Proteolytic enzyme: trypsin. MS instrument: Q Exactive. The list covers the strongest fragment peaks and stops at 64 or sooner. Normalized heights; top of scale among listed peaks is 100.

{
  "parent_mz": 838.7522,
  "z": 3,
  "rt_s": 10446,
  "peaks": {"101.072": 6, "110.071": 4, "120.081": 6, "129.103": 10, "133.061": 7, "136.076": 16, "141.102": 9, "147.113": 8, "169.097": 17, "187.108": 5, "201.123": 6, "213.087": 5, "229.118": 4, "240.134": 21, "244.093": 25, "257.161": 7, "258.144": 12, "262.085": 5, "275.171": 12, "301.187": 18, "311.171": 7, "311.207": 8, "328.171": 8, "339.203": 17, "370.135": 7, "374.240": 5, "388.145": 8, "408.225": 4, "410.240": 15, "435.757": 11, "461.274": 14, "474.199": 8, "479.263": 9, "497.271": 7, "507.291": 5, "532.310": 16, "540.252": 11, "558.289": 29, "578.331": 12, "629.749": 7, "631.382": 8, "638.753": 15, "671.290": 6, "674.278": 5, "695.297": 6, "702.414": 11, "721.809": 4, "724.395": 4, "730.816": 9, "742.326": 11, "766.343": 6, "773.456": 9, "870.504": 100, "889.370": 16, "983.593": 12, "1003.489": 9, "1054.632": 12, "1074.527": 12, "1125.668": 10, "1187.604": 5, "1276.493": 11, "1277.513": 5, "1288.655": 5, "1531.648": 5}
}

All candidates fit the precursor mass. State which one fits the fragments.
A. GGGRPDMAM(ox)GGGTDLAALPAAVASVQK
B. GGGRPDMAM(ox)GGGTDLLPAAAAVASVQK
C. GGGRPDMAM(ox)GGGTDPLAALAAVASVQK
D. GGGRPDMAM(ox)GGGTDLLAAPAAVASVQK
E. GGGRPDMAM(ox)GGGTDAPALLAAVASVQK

A fits best.

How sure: very strong
What each peak is:
- 101.072: Q immonium
- 129.103: y(1)-H2O
- 141.102: int. PA-CO
- 147.113: y(1)
- 169.097: int. PA
- 187.108: int. SV
- 201.123: int. DL-CO
- 213.087: int. PD
- 229.118: int. DL
- 240.134: int. PAA
- 257.161: y(2)-H2O
- 258.144: y(2)-NH3
- 262.085: int. M(ox)GG
- 275.171: y(2)
- 328.171: b(4)
- 339.203: int. PAAV
- 374.240: y(3)
- 410.240: int. PAAVA
- 435.757: y(9)++
- 461.274: y(4)
- 497.271: int. PAAVAS
- 532.310: y(5)
- 540.252: b(6)
- 629.749: b(14)-H2O++
- 631.382: y(6)
- 638.753: b(14)++
- 671.290: b(7)
- 695.297: b(15)++
- 702.414: y(7)
- 721.809: b(16)-H2O++
- 730.816: b(16)++
- 742.326: b(8)
- 766.343: b(17)++
- 773.456: y(8)
- 870.504: y(9)
- 889.370: b(9)
- 983.593: y(10)
- 1054.632: y(11)
- 1125.668: y(12)
- 1276.493: b(14)
- 1531.648: b(17)